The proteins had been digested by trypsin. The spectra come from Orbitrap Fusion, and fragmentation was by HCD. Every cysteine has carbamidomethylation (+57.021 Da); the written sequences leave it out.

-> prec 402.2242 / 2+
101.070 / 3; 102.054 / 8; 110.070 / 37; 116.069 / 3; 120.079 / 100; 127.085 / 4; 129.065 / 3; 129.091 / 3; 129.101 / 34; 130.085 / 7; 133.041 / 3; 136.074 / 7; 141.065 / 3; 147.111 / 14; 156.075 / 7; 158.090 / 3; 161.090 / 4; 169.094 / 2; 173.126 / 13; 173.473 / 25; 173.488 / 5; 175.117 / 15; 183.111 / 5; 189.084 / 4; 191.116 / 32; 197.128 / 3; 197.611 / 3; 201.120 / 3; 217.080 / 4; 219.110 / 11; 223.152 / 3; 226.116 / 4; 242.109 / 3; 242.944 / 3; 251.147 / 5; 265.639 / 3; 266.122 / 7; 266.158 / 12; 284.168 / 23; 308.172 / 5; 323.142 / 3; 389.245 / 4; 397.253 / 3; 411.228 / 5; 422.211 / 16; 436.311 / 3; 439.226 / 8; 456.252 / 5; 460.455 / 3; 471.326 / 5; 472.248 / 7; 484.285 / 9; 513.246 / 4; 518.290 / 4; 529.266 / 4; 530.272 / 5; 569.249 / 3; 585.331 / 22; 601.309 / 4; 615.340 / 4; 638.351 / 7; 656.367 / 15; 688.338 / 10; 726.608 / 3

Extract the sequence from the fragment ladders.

In neutral form, the 2+ precursor at m/z 402.2242 has a mass of 802.434 Da.

y ladder, read from the C-terminal end, beginning with water plus a proton (19.018):
y1 147.111: +128.093 = K
y2 284.168: +137.057 = H
y3 397.253: +113.085 = L/I
y4 484.285: +87.032 = S
y5 585.331: +101.046 = T
y6 656.367: +71.036 = A
Remainder from the last y ion to MH+: 147.07 = F

The spectrum matches FATSLHK, whose calculated mass is 802.434 Da. The ladders do not distinguish L from I.

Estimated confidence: 99%
Fragment ions: 120.079 (F immonium), 110.070 (H immonium), 129.101 (y1-H2O), 191.116 (a2), 284.168 (y2), 585.331 (y5), 656.367 (y6), 147.111 (y1), 173.126 (SL-CO internal), 266.158 (y2-H2O), 219.110 (b2), 484.285 (y4), 439.226 (TSLH internal), 130.085 (y1-NH3), 638.351 (y6-H2O), 183.111 (SL-H2O internal), 251.147 (LH internal), 189.084 (TS internal), 161.090 (TS-CO internal), 397.253 (y3), 201.120 (SL internal), 223.152 (LH-CO internal)